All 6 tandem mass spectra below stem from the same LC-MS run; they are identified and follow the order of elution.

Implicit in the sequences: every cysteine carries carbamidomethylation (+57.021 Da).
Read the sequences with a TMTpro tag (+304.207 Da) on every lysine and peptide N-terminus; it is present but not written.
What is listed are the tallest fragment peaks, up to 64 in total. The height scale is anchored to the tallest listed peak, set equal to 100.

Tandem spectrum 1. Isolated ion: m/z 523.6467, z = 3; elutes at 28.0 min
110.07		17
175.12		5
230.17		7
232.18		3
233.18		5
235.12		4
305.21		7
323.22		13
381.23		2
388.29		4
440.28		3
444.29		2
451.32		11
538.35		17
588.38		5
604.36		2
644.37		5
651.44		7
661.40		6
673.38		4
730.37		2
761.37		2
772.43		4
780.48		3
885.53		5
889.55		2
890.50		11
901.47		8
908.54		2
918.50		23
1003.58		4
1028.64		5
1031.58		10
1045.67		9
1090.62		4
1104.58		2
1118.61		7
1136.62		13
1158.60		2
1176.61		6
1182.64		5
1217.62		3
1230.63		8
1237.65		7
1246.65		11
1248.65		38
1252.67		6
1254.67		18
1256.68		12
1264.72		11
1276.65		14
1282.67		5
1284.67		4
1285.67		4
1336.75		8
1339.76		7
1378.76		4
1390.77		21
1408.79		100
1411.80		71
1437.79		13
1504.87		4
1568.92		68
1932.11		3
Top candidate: RAEQEISK
Confidence in the match: 0.99
Calculated mass: 1567.9179 Da
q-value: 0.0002
Neutral mass: 1567.918 Da
Marked peaks:
1568.92 precursor
918.50 b5
538.35 y2
890.50 a5
451.32 y1
1031.58 b6
901.47 b5-NH3
305.21 whole tag
1118.61 b7
651.44 y3
661.40 b3
644.37 b3-NH3
772.43 b4-NH3
1003.58 a6
1090.62 a7
780.48 y4
908.54 y5

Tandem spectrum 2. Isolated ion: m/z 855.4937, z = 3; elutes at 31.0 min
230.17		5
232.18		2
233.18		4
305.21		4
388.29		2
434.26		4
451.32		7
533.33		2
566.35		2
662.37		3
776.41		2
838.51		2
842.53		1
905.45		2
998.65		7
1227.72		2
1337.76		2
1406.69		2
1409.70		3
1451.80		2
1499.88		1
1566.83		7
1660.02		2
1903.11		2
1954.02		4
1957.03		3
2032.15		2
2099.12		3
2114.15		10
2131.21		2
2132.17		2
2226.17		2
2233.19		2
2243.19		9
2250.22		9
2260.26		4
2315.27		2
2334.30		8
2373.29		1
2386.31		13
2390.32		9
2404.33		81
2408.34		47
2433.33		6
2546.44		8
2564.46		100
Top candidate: EVENEKNDKDK
Confidence in the match: 0.90
Calculated mass: 2563.4600 Da
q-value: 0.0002
Neutral mass: 2563.459 Da
Marked peaks:
2564.46 precursor
2114.15 b10
451.32 y1
1566.83 b8
998.65 y3
434.26 b1
305.21 whole tag
662.37 b3
1903.11 y8
905.45 b5
2131.21 y10
1227.72 y5
1660.02 y6
1451.80 b7
2032.15 y9
1337.76 b6
533.33 b2
776.41 b4
566.35 y2

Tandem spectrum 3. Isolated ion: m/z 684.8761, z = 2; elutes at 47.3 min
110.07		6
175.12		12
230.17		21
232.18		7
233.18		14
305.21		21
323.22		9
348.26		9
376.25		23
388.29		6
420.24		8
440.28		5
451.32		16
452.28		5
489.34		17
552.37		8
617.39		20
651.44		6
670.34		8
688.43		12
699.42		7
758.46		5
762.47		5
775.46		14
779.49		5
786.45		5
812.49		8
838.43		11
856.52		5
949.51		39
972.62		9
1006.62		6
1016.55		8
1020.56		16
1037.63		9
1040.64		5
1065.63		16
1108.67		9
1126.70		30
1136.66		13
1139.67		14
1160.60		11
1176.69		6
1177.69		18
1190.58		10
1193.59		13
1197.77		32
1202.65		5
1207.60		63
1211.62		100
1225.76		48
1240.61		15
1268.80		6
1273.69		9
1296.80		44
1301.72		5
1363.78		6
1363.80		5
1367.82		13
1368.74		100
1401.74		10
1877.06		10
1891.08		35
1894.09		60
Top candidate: DYSPAVSGLR
Confidence in the match: 0.90
Calculated mass: 1367.7370 Da
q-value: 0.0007
Neutral mass: 1367.738 Da
Marked peaks:
1368.74 precursor
949.51 y9
305.21 whole tag
175.12 y1
838.43 b5
420.24 b1
670.34 b3
699.42 y7
786.45 y8

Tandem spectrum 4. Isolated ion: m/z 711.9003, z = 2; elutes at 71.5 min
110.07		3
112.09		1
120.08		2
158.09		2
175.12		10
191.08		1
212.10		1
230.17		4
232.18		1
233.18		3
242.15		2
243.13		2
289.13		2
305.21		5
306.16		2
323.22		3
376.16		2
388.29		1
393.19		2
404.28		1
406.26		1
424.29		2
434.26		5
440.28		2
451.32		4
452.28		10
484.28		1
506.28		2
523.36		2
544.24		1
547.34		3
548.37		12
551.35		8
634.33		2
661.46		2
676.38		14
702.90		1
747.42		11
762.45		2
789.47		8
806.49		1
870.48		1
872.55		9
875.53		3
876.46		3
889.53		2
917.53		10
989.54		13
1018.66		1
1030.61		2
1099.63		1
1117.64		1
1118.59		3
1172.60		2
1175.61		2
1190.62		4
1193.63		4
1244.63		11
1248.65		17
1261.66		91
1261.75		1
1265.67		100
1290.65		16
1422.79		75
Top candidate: ELELQISMR
Confidence in the match: 0.99
Calculated mass: 1421.7873 Da
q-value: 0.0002
Organism: Rattus norvegicus
Neutral mass: 1421.786 Da
Marked peaks:
1422.79 precursor
676.38 b3
989.54 y8
747.42 y6
917.53 b5
175.12 y1
789.47 b4
434.26 b1
305.21 whole tag
876.46 y7
547.34 b2
158.09 y1-NH3
376.16 y3-NH3
393.19 y3
1030.61 b6
634.33 y5
506.28 y4
306.16 y2
289.13 y2-NH3
889.53 a5
1117.64 b7
112.09 imm(R-NH3)
702.90 precursor-H2O(2+)
406.26 a1
1099.63 b7-H2O
Probably co-isolated: FVPNLPK (2+), giving y1 451.32, y2 548.37, b2 551.35, y3 661.46, b4 762.45, y5 872.55, b5 875.53

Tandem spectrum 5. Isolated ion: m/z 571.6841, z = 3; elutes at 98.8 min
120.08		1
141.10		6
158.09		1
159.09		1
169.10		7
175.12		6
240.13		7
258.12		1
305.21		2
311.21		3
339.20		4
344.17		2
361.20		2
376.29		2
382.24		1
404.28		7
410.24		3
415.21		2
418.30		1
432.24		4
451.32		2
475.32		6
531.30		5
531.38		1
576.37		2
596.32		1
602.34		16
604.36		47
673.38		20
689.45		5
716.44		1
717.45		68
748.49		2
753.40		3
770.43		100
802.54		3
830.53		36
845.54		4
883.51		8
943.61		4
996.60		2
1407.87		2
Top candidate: VAELLLPAAVAWR
Confidence in the match: 0.99
Calculated mass: 1712.0310 Da
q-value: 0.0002
Organism: Rattus norvegicus
Neutral mass: 1712.030 Da
Marked peaks:
770.43 y7
717.45 b4
604.36 b3
830.53 b5
673.38 y6
602.34 y5
883.51 y8
404.28 b1
240.13 internal-PAA
169.10 internal-PA
141.10 internal-PA-CO
475.32 b2
175.12 y1
531.30 y4
689.45 a4
943.61 b6
432.24 y3
339.20 internal-PAAV
802.54 a5
753.40 y7-NH3
410.24 internal-PAAVA
576.37 a3
344.17 y2-NH3
376.29 a1
361.20 y2
415.21 y3-NH3
996.60 y9
305.21 whole tag
159.09 imm(W)
258.12 internal-AW
596.32 internal-PAAVAW
158.09 y1-NH3

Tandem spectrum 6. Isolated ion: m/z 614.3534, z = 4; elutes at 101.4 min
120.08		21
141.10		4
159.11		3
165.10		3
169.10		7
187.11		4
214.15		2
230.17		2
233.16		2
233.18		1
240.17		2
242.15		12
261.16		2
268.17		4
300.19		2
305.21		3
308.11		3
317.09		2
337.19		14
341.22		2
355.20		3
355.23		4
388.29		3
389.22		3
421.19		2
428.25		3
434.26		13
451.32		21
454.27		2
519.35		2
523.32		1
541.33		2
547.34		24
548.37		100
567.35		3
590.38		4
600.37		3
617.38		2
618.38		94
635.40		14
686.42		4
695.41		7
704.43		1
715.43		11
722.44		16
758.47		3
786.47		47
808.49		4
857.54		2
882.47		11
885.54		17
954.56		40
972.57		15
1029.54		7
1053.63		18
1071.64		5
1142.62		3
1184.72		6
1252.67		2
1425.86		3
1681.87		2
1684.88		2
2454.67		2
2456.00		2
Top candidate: ELAPAVSVLQLFCSSPK
Confidence in the match: 0.99
Calculated mass: 2453.3849 Da
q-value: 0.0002
Neutral mass: 2453.384 Da
Marked peaks:
548.37 y2
618.38 b3
786.47 b5
954.56 b7-H2O
547.34 b2
451.32 y1
120.08 imm(F)
1053.63 b8-H2O
885.54 b6
722.44 y4
972.57 b7
635.40 y3
434.26 b1
242.15 internal-LQ
882.47 y5
715.43 b4
1029.54 y6
169.10 internal-AP
1184.72 b9
1071.64 b8
268.17 internal-PAV
590.38 a3
141.10 internal-AP-CO
187.11 internal-VS
355.23 internal-LQL
1425.86 b11
758.47 a5
305.21 whole tag
159.11 internal-VS-CO
600.37 b3-H2O
308.11 internal-FC
389.22 internal-QLF
355.20 internal-PAVS
1142.62 y7
428.25 internal-SVLQ
567.35 internal-PAVSVL
519.35 a2
214.15 internal-LQ-CO
341.22 internal-VLQ
454.27 internal-PAVSV
261.16 internal-LF
857.54 a6
300.19 internal-SVL
233.16 internal-LF-CO
1252.67 y8-H2O
421.19 internal-LFC
704.43 y4-H2O

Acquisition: The sample was obtained from Rattus norvegicus. Sample conditions: material: hippocampus; time: aged (70 weeks old at start); tmt mix: ethanol gavage and water gavage rats; fraction: 22. Proteolysis: trypsin. Mass spectrometer: Q Exactive HF.